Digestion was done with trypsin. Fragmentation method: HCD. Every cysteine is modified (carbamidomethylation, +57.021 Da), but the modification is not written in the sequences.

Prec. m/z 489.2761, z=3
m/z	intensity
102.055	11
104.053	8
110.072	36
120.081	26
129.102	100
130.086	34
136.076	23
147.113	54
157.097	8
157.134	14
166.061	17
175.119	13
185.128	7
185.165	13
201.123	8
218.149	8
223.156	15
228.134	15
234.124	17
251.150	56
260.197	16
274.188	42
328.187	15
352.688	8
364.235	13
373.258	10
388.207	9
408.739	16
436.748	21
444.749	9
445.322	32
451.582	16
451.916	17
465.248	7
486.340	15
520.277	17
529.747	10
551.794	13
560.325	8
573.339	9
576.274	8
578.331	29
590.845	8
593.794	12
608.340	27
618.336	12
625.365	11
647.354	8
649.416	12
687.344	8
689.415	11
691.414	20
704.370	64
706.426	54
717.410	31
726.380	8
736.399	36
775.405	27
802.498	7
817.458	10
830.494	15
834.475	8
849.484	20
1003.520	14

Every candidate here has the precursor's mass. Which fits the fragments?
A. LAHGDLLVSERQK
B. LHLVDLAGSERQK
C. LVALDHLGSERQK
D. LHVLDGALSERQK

B - LHLVDLAGSERQK. For the b and y ions, the match counts are 4 for A, 14 for B, 6 for C and 8 for D.

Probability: 99%
What each peak is:
* 147.11 = y(1)
* 647.35 = y(5)
* 704.37 = y(6)
* 352.69 = y(6)++
* 775.41 = y(7)
* 388.21 = y(7)++
* 444.75 = y(8)++
* 1003.52 = y(9)
* 551.79 = y(10)++
* 608.34 = y(11)++
* 451.58 = y(12)+++
* 251.15 = b(2)
* 364.24 = b(3)
* 578.33 = b(5)
* 691.41 = b(6)
* 129.10 = y(1)-H2O
* 130.09 = y(1)-NH3
* 687.34 = y(6)-NH3
* 223.16 = a(2)
* 328.19 = LVD internal
* 465.25 = HLVD internal
* 102.06 = immonium E
* 110.07 = immonium H
* 451.92 = y(12)+++ iso1